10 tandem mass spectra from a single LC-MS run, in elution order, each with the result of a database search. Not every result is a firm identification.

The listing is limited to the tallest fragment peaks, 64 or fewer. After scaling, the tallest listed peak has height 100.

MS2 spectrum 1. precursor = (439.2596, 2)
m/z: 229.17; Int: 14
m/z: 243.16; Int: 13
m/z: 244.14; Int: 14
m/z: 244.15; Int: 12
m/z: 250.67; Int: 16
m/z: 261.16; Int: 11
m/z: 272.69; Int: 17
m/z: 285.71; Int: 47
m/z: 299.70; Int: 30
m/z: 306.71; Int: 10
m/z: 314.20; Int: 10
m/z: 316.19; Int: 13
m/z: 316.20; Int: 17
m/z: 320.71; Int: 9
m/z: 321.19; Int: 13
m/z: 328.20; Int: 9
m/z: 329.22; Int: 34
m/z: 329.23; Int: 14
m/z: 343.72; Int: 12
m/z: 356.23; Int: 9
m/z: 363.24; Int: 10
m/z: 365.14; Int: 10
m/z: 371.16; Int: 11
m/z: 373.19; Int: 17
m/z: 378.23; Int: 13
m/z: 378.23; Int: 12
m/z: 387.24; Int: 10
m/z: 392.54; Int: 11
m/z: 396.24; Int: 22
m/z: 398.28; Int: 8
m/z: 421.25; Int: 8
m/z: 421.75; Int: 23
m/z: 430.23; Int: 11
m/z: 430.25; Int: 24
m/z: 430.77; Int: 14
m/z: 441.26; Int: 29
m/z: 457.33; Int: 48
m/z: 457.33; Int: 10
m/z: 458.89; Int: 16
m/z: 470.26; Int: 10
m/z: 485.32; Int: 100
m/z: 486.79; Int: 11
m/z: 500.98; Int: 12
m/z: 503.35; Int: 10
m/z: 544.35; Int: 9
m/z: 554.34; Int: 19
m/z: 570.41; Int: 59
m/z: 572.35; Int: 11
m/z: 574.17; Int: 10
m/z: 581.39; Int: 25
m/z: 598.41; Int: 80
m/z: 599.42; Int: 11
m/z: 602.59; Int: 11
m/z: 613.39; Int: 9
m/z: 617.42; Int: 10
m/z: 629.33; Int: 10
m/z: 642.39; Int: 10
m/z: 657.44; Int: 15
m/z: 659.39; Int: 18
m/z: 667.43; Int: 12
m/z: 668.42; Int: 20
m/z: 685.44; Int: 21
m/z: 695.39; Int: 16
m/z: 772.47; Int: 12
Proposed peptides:
1) RSKIISSS, long shot, 30%
2) other, likely, 70%
Precursor neutral mass: 876.505 Da
Fragment annotation: 244.14 = b2, 485.32 = b4, 243.16 = b4++, 598.41 = b5, 299.70 = b5++, 685.44 = b6, 772.47 = b7, 667.43 = b6-H2O, 378.23 = b7-NH3++, 457.33 = a4, 570.41 = a5, 657.44 = a6, 430.25 = precursor-H2O++, 329.22 = internal SKI

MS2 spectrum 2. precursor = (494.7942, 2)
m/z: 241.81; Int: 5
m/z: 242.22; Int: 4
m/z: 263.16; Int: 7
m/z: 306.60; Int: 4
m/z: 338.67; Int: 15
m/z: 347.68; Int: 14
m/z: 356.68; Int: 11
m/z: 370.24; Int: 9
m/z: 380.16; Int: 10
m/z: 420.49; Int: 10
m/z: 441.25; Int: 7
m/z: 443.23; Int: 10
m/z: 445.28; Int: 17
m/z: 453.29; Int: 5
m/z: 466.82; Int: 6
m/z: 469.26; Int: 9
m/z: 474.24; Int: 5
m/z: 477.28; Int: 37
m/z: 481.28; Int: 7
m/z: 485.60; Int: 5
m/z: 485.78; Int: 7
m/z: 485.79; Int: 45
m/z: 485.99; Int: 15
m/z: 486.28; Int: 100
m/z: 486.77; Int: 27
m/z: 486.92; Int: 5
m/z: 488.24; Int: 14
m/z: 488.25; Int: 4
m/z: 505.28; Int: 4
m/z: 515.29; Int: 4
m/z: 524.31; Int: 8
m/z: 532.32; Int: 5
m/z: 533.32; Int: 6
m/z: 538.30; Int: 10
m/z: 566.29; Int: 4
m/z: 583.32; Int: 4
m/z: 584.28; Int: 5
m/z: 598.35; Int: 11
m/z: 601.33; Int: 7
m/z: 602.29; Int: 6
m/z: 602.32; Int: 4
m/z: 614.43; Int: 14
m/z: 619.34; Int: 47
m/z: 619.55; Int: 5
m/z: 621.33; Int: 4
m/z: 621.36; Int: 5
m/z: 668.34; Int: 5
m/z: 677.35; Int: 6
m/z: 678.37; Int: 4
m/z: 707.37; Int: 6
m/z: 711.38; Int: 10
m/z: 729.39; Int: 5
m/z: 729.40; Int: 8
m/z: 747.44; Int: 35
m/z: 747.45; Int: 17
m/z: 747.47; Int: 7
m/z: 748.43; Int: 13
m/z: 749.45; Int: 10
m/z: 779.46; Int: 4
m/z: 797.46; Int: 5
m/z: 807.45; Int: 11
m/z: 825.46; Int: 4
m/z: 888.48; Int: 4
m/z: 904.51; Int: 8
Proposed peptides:
1) QLKSSGQLK, near certain, 98%
PTMs: none
Formula: C42H77N13O14
Calculated monoisotopic mass: 987.5713 Da
Matched intensity: 37%
Precursor neutral mass: 987.574 Da
Fragment annotation: 445.28 = y4, 532.32 = y5, 619.34 = y6, 747.44 = y7, 370.24 = b3, 601.33 = b6, 729.39 = b7, 515.29 = y5-NH3, 602.32 = y6-NH3, 583.32 = b6-H2O, 711.38 = b7-H2O, 356.68 = b7-NH3++, 825.46 = b8-NH3, 485.78 = precursor-H2O++, 486.28 = precursor-NH3++

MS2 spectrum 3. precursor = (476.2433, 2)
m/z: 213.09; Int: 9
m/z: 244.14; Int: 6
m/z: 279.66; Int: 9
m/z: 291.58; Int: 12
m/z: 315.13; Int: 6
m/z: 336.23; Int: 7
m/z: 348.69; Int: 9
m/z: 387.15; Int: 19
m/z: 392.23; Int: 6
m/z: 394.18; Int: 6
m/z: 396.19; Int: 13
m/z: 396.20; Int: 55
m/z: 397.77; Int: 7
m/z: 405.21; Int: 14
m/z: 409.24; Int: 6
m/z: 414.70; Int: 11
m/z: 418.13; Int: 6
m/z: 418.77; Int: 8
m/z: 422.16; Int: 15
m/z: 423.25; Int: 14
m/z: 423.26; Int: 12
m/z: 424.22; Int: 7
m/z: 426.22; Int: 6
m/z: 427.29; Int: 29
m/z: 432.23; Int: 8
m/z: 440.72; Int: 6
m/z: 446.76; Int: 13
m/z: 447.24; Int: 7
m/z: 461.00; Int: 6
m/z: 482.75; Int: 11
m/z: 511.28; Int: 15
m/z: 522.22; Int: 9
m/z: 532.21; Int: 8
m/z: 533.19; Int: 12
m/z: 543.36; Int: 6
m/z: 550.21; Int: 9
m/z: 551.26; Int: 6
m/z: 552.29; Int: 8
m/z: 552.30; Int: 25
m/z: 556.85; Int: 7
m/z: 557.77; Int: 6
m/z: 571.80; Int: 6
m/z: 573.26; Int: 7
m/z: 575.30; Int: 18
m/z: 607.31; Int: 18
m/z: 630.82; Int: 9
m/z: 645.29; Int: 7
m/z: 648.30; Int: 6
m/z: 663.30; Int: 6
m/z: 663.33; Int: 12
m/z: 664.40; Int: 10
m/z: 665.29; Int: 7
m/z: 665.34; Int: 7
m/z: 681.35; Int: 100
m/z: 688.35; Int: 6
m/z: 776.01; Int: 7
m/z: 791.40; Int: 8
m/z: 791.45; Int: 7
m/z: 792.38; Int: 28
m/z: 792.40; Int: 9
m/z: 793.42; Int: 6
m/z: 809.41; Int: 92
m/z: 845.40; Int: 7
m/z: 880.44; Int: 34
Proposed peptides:
1) AAQEEYIK, very likely, 95%
PTMs: none
Formula: C42H66N10O15
Calculated monoisotopic mass: 950.4709 Da
Matched intensity: 48%
Precursor neutral mass: 950.472 Da
Fragment annotation: 423.26 = y3, 552.30 = y4, 681.35 = y5, 809.41 = y6, 405.21 = y6++, 880.44 = y7, 440.72 = y7++, 663.33 = y5-H2O, 791.40 = y6-H2O, 792.38 = y6-NH3, 396.20 = y6-H2O++, 387.15 = internal QEE, 550.21 = internal QEEY

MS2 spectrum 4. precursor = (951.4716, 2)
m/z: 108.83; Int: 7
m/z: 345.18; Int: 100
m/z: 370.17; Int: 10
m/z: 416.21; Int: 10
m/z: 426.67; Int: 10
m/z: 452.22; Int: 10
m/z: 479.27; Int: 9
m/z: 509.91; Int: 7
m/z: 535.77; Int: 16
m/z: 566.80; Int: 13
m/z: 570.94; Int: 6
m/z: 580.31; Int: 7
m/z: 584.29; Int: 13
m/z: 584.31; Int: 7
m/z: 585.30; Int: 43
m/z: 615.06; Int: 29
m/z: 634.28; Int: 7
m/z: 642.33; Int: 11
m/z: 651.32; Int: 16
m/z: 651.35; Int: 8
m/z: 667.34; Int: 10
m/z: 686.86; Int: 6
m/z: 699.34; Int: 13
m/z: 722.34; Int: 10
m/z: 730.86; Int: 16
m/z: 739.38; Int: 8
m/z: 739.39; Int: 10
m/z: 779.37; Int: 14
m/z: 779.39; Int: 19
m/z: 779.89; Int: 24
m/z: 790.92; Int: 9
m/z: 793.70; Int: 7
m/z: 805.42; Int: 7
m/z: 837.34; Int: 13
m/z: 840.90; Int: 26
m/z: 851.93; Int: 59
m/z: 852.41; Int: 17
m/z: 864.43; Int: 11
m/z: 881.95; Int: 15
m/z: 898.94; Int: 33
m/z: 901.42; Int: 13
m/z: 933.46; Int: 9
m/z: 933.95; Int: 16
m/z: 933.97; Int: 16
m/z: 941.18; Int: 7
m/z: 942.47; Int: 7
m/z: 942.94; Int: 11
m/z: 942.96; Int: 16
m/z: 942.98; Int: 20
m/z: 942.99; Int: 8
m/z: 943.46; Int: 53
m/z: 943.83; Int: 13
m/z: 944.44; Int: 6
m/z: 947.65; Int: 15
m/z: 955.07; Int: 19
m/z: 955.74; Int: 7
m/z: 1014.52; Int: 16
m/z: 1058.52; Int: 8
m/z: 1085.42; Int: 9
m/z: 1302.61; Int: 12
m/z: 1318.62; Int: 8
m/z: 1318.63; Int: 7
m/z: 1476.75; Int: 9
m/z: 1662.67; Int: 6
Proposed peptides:
1) QAPEPQKPQAQDPAAPAAS, very likely, 90%
PTMs: none
Formula: C81H128N24O29
Calculated monoisotopic mass: 1900.9279 Da
Matched intensity: 32%
Precursor neutral mass: 1900.929 Da
Fragment annotation: 345.18 = y4, 416.21 = y5, 584.31 = y7, 699.34 = y8, 1476.75 = y15, 851.93 = y17++, 779.39 = b7, 1318.63 = b12, 898.94 = b18++, 634.28 = b6-NH3, 1058.52 = b10-NH3, 942.47 = precursor-H2O++, 942.96 = precursor-NH3++, 479.27 = internal PAAPAA, 580.31 = internal PEPQK

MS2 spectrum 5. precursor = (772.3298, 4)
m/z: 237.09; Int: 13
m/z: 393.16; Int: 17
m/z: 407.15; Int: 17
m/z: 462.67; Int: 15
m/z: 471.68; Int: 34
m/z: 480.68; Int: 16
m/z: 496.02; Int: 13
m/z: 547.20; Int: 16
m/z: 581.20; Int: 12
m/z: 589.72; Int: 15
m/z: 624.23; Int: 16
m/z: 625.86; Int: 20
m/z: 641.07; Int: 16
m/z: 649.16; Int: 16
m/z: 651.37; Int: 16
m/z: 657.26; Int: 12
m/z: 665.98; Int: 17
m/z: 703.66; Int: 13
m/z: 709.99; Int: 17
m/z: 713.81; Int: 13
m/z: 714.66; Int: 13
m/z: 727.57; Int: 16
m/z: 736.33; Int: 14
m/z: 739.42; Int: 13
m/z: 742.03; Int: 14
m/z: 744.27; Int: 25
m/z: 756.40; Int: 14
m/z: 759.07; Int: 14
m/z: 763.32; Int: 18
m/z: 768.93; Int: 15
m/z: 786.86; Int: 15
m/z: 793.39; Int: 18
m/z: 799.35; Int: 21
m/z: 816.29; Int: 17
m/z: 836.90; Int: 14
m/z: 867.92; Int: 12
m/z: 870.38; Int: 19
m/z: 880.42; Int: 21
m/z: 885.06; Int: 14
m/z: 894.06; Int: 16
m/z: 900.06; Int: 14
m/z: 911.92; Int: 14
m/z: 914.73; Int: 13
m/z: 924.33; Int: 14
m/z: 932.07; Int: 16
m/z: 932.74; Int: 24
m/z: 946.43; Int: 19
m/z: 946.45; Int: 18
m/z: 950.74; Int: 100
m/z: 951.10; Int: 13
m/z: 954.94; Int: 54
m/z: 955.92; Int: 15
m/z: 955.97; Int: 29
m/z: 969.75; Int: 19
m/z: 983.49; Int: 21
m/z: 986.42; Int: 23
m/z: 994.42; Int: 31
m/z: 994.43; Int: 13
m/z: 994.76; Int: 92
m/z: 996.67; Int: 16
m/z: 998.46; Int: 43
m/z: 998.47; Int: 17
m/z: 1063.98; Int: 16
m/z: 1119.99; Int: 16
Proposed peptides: not identified
Precursor neutral mass: 3085.290 Da

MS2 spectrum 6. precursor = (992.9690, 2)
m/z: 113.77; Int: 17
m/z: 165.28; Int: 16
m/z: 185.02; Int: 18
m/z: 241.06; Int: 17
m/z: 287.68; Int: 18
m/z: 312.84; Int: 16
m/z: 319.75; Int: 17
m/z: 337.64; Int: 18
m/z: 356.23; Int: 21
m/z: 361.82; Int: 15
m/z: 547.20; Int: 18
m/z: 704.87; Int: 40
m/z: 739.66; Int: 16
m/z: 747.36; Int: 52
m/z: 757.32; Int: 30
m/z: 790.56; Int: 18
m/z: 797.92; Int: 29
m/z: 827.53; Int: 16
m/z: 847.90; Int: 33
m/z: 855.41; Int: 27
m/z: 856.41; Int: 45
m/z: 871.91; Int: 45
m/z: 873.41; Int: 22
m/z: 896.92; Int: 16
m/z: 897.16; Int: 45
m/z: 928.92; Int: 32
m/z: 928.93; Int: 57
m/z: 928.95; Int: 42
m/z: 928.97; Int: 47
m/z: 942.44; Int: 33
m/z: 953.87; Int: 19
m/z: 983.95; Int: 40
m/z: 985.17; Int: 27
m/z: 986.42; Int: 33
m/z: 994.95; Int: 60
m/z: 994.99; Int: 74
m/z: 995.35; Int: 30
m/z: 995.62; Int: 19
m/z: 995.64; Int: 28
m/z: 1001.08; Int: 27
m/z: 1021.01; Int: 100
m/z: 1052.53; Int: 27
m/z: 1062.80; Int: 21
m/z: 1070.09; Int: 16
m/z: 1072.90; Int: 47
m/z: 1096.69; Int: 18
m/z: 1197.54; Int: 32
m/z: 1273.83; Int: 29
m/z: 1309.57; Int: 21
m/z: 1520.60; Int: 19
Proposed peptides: no peptide assigned
Precursor neutral mass: 1983.923 Da

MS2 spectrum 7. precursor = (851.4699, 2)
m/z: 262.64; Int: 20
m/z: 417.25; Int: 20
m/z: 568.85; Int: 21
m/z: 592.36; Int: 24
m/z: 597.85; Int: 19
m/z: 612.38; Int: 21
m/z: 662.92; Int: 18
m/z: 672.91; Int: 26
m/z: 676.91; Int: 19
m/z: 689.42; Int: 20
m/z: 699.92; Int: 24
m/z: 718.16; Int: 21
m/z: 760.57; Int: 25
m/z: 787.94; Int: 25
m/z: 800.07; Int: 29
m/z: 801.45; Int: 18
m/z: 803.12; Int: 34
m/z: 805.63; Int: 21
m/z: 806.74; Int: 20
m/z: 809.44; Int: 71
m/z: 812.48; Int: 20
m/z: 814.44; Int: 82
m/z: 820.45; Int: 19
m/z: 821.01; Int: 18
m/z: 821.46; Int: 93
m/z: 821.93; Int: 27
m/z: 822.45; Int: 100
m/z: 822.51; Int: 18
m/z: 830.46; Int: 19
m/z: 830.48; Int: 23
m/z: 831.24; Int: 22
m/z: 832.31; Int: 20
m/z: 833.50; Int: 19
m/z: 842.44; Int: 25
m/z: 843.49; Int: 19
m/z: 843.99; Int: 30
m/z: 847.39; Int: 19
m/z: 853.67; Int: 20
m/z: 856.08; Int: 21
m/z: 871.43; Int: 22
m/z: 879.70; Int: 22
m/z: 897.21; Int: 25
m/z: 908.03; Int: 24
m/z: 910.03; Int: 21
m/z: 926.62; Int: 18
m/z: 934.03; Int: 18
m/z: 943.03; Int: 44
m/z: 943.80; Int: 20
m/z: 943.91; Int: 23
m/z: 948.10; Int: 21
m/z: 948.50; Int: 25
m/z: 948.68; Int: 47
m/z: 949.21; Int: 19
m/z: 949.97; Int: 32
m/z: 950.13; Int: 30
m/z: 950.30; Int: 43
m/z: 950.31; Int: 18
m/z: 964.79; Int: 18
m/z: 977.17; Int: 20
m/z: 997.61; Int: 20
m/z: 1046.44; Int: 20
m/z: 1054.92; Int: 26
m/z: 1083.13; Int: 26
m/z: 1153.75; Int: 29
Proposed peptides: unknown
Precursor neutral mass: 1700.925 Da

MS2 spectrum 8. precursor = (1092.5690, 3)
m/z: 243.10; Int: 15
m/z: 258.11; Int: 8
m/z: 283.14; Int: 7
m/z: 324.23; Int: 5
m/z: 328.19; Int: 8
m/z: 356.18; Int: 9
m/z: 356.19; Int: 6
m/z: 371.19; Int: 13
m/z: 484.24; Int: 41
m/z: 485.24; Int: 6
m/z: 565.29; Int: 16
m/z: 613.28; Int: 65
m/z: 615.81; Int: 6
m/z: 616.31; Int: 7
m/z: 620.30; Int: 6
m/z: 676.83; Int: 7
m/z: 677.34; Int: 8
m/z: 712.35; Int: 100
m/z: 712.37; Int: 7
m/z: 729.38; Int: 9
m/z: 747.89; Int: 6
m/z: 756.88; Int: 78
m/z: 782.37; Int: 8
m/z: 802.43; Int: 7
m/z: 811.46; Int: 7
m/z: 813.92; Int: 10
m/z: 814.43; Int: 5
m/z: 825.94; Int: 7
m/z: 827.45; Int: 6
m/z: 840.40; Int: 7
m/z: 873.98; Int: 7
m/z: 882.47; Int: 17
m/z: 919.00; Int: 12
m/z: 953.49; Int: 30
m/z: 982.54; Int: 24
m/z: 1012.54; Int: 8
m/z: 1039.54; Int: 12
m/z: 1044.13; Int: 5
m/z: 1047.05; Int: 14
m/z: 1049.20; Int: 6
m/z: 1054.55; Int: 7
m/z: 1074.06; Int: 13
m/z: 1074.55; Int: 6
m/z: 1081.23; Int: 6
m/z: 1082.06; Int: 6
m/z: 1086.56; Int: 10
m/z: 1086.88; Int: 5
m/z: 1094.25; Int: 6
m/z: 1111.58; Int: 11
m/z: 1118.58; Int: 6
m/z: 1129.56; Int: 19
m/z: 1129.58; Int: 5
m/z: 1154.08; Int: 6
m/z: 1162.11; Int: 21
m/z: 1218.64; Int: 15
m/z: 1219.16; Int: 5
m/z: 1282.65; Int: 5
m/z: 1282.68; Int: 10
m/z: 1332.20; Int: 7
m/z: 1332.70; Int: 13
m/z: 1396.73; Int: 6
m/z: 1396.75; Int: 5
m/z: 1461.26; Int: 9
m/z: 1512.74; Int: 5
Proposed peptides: unassigned
Precursor neutral mass: 3274.685 Da

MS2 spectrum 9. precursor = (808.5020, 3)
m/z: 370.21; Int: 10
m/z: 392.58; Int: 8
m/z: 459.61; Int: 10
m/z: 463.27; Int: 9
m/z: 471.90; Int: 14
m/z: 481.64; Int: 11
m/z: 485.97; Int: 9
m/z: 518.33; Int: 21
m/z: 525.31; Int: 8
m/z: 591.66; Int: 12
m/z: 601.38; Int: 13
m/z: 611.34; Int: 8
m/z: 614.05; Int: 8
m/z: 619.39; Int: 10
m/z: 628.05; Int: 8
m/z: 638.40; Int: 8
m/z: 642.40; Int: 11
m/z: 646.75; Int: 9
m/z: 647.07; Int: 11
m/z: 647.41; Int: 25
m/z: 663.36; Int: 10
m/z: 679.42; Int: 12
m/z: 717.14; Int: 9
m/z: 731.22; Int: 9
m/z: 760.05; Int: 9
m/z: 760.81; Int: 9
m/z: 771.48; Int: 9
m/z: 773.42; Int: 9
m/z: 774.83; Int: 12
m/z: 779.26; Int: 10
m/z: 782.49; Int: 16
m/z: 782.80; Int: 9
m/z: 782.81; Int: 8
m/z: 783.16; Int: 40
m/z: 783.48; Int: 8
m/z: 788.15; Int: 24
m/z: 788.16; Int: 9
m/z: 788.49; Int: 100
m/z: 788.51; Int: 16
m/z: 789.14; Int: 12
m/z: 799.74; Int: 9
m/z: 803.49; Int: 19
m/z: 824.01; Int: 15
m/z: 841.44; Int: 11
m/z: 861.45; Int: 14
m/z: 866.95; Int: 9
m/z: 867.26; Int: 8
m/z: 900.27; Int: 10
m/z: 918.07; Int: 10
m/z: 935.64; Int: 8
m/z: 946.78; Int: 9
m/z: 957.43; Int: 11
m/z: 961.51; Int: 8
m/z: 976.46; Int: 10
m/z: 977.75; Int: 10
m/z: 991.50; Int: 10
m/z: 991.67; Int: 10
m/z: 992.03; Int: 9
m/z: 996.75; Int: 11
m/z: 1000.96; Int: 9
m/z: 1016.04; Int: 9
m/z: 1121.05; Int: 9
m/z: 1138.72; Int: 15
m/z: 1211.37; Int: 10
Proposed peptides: unidentified
Precursor neutral mass: 2422.484 Da

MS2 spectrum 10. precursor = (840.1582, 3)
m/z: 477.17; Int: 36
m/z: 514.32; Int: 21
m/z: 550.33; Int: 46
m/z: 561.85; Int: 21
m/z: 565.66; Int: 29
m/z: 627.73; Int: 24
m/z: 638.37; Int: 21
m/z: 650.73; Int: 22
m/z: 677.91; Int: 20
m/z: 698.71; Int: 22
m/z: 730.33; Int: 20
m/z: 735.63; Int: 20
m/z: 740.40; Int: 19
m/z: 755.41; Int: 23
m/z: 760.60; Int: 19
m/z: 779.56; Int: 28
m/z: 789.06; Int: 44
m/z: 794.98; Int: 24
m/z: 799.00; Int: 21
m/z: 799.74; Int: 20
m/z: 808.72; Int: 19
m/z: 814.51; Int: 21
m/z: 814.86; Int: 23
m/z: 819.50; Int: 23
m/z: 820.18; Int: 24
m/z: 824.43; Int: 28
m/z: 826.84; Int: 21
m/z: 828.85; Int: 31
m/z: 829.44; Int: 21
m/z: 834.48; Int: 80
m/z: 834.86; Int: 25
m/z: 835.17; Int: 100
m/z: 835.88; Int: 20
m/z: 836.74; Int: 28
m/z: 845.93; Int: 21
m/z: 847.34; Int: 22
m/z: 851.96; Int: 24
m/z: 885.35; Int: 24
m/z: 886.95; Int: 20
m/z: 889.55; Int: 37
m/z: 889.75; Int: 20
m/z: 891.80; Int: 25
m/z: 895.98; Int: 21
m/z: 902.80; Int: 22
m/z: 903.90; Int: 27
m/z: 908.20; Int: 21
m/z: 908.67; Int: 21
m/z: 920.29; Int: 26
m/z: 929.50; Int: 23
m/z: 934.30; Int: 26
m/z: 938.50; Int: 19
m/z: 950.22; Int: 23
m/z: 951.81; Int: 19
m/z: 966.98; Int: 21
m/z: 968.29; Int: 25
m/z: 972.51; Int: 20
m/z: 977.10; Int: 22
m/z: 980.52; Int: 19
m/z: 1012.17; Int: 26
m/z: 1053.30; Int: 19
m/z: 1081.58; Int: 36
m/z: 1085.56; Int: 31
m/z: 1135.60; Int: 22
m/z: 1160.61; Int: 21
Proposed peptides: unidentified
Precursor neutral mass: 2517.453 Da

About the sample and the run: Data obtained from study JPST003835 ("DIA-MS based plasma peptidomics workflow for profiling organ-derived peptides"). Biological source: Mus musculus. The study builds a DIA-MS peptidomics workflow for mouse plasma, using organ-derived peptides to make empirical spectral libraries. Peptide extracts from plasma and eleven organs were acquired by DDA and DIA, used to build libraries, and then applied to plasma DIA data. Sample conditions: material: muscle; extract: endogenous peptide extract. These peptides were analyzed without prior protease digestion. MS used: timsTOF HT.